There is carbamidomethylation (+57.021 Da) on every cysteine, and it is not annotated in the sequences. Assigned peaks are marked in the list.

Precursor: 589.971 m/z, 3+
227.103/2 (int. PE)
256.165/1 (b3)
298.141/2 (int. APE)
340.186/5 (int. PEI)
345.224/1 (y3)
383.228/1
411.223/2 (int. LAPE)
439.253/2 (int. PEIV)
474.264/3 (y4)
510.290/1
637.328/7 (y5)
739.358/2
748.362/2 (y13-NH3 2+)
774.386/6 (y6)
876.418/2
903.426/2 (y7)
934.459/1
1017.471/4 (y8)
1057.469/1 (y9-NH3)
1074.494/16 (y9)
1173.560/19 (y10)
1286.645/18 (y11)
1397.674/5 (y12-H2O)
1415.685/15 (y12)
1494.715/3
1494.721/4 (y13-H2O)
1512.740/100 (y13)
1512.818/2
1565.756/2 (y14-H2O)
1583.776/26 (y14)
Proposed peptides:
  ALAPEIVGNEHYEVAR [almost certain, 99%]
Mods: none; Formula: C78H122N22O25; Bond coverage: 12 of 15; Protein match: ATP synthase subunit beta (atpD, B2UNX4); Protein positions: 359-374; Species: Akkermansia muciniphila; Observed mass: 1766.891 Da; Order not fixed by the main ion series: A1-L2, V14-R16

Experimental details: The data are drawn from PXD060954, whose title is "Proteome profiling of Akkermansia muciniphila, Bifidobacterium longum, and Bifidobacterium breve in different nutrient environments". Biological source: Akkermansia muciniphila ATCC BAA-835. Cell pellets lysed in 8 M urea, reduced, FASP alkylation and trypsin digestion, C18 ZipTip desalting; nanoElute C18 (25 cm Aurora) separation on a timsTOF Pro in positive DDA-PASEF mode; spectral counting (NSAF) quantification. Sample conditions: strain: ATCC BAA-835; treatment: monoculture; medium: BHI base medium; material: cell pellet; time: 24 h. Proteins were subjected to digestion with trypsin. MS instrument: timsTOF Pro.